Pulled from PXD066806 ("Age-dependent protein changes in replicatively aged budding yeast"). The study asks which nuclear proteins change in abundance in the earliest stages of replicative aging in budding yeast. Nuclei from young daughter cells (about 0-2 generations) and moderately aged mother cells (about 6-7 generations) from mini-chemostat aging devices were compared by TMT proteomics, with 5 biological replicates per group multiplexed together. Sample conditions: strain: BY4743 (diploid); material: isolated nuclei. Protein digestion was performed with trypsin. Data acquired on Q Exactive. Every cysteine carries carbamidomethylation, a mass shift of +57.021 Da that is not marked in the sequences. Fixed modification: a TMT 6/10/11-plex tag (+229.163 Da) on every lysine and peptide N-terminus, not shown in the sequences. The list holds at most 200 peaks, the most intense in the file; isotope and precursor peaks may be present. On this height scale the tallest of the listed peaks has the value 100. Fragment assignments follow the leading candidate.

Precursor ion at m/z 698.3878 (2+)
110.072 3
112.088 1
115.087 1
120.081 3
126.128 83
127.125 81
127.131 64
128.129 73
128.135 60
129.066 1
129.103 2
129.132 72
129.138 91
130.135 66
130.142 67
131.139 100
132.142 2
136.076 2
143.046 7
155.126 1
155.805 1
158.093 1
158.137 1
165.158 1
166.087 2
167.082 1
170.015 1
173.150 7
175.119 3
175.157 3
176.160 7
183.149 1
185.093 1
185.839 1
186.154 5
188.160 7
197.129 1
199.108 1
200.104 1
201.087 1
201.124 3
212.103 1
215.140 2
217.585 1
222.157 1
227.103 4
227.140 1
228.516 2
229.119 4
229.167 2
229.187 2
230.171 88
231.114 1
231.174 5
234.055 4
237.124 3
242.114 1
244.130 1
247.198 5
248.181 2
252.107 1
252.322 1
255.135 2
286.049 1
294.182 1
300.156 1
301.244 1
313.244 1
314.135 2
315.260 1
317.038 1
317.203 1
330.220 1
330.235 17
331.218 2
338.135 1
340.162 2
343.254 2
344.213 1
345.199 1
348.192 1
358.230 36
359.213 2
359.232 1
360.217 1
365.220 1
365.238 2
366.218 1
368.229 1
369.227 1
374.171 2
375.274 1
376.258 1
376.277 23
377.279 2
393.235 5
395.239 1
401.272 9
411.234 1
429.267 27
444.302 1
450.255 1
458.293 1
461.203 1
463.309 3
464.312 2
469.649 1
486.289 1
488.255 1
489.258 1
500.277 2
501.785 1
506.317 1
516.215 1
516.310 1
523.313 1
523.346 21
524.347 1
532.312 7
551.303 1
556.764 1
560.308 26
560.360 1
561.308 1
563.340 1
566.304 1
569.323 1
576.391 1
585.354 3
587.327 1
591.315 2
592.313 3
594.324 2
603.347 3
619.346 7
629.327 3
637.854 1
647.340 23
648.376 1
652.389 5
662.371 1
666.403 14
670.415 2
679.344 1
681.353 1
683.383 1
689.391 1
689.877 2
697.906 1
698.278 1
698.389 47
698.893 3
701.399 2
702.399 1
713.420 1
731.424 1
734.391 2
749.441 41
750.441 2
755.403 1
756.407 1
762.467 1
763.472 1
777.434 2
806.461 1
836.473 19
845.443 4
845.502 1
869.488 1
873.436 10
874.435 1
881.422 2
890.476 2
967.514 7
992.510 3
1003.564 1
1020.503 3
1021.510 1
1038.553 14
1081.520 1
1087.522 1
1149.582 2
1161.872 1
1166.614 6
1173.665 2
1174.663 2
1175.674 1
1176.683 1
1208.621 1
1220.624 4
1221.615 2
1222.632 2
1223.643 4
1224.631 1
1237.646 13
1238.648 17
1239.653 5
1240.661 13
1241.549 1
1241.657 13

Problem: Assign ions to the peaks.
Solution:
376.277,y(1)
523.346,y(2)
652.389,y(3)
749.441,y(4)
836.473,y(5)
967.514,y(6)
1038.553,y(7)
358.230,b(1)
429.267,b(2)
560.308,b(3)
647.340,b(4)
873.436,b(6)
1020.503,b(7)
506.317,y(2)-NH3
731.424,y(4)-H2O
366.218,y(4)-H2O(2+)
629.327,b(4)-H2O
330.235,a(1)
401.272,a(2)
532.312,a(3)
619.346,a(4)
845.443,a(6)
992.510,a(7)
689.391,precursor-H2O(2+)
689.877,precursor-NH3(2+)
698.389,precursor(2+)
167.082,int. SP-H2O
185.093,int. SP
199.108,int. PE-CO
227.103,int. PE
314.135,int. SPE
374.171,int. PEF
461.203,int. SPEF
120.081,Imm-F
230.171,intact tag
126.128,reporter ion
127.125,reporter ion
127.131,reporter ion
128.129,reporter ion
128.135,reporter ion
129.132,reporter ion
129.138,reporter ion
130.135,reporter ion
130.142,reporter ion
131.139,reporter ion
132.142,reporter ion 13C
231.174,intact tag 13C
359.232,b(1) 13C
377.279,y(1) 13C
524.347,y(2) 13C
561.308,b(3) 13C
698.893,precursor(2+) 13C
750.441,y(4) 13C
874.435,b(6) 13C
1021.510,b(7) 13C

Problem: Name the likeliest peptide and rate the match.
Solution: QAMSPEFK (prob. 0.99)

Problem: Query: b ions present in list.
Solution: b1, b2, b3, b4, b6 and b7.